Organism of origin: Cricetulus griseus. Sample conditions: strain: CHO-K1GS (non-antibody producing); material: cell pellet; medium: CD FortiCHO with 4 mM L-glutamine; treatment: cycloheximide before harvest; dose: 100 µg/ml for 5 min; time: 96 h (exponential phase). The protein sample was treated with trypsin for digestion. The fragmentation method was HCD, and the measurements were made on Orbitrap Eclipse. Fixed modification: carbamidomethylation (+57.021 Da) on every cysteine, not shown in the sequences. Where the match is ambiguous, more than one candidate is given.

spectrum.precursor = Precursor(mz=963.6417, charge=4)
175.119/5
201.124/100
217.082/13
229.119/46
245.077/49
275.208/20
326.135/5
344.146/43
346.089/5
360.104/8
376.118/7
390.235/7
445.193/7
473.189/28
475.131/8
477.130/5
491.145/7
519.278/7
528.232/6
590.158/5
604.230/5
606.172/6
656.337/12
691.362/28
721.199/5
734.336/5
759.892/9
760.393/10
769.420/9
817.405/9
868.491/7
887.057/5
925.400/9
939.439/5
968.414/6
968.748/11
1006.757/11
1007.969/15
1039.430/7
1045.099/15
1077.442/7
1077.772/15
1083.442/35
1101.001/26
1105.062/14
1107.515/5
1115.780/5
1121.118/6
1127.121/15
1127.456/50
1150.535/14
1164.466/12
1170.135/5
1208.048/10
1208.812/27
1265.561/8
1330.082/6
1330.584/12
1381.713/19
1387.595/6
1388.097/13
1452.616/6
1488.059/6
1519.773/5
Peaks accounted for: {"a2": 201.124, "int(DE-CO)": 217.082, "b2": 229.119, "int(DE)": 245.077, "y2": 275.208, "b3-H2O": 326.135, "b3": 344.146, "int(DDD)": 346.089, "int(DDE)": 360.104, "int(DEM)": 376.118, "y3": 390.235, "a4": 445.193, "b4": 473.189, "int(DDDE)": 475.131, "int(MDDD)": 477.130, "int(DEMD)": 491.145, "y4": 519.278, "b5": 604.230, "y5": 656.337, "y12 2+": 691.362, "y19 3+": 734.336, "y13 2+": 759.892, "y13 2+ isotope": 760.393, "y6": 769.420, "y14 2+": 817.405, "y7": 868.491, "y23 3+": 887.057, "y24 3+": 925.400, "y16 2+": 939.439, "y25 3+": 968.414, "y25 3+ isotope": 968.748, "y26 3+": 1006.757, "y17 2+": 1007.969, "y27 3+": 1045.099, "y28 3+": 1083.442, "y19 2+": 1101.001, "y29 3+": 1127.121, "y29 3+ isotope": 1127.456, "y20 2+": 1150.535, "y30 3+": 1170.135, "y21 2+": 1208.048, "y22 2+": 1265.561, "y23 2+": 1330.082, "y23 2+ isotope": 1330.584, "y12": 1381.713, "y24 2+": 1387.595, "y24 2+ isotope": 1388.097}
Suggested sequence: DLDEMDDDEDEDDVGEHEDDHPGMEVVLHEDKK - high, 99%
Modifications: none | Theoretical neutral mass: 3850.5218 Da | Error: +4.1 ppm | Intensity explained: 84% | Bond coverage: 24 of 32 | Taxon: Cricetulus griseus | Measured neutral mass: 3850.538 Da | Order not fixed by the main ion series: D1-L2, G15-E16, E18-D19, P22-V26